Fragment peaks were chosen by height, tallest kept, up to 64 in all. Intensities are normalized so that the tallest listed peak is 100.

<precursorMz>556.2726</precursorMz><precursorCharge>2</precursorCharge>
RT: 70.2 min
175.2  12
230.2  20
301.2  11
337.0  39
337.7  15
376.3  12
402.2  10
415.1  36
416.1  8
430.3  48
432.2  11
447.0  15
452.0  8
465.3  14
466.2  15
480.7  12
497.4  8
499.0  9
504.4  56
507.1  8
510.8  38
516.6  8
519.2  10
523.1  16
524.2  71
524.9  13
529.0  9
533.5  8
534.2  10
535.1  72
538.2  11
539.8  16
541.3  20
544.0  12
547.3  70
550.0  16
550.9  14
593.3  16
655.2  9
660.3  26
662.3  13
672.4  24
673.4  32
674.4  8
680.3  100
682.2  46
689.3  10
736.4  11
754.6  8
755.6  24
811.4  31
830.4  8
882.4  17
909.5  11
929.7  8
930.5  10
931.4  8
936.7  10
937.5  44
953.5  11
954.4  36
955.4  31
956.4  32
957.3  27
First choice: (tmt)-AEYSPC(cam)R
P(correct): 95%
Elemental formula: C44[13C]4H75N12[15N]O15S; Calculated mass: 1110.5331 Da; Intensity explained: 33%
Peak annotations: b4 (680.3); p-H2O++ (547.3); b2 (430.3); y5 (682.2); b6 (937.5); y3-NH3 (415.1); y6 (811.4); b3 (593.3); b4-H2O (662.3); y1 (175.2); y3 (432.2); b1 (301.2); a2 (402.2); y4 (519.2); y3-NH3 13C (416.1)

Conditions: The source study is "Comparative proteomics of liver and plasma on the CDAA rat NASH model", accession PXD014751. The analysed material came from Rattus norvegicus. Conditions of this sample: strain: Han Wistar (RjHan:WI); time: 12 weeks on diet; diet: CDAA and CSAA animals mixed in one TMT plex. Proteolysis: trypsin. These are CID spectra acquired on Orbitrap Fusion Lumos. Fragment tolerance: 0.5 m/z.